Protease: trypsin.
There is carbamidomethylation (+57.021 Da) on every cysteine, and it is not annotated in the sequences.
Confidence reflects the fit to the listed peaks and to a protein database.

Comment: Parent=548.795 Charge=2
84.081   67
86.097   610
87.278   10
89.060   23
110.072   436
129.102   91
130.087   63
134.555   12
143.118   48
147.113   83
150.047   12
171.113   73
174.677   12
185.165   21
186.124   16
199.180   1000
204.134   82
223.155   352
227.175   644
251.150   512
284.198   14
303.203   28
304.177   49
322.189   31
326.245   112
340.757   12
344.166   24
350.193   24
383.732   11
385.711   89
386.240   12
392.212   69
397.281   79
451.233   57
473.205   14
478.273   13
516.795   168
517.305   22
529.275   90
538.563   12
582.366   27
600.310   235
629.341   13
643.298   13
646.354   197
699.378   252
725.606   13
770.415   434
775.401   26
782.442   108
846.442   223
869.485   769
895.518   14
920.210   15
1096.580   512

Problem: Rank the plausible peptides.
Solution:
1. HLAEPVM[+15.9949]VGK - 0.99

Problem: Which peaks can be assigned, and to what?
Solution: y1 at 147.113; y2 at 204.134; y3 at 303.203; y6 at 646.354; y7 at 775.401; y8 at 846.442; b2 at 251.150; b3 at 322.189; b4 at 451.233; y1-H2O at 129.102; y1-NH3 at 130.087; y2-H2O at 186.124; y4-CH4SO at 386.240; y6-CH4SO at 582.366; y8-CH4SO at 782.442; b3-H2O at 304.177; b6-H2O at 629.341; a2 at 223.155; parent-CH4SO++ at 516.795; parent at 1096.580; int PVM[+15.9949] at 344.166; int EPVM[+15.9949] at 473.205; imm(K-NH3) at 84.081; imm(L/I) at 86.097; imm(H) at 110.072
Looks chimeric with: LIVAVAHSSAK, 2+, precursor 548.33. Ions: b2 at 227.175; b3 at 326.245; y4 at 392.212; b4 at 397.281; y5 at 529.275; y6 at 600.310; y7 at 699.378; y8 at 770.415; y9 at 869.485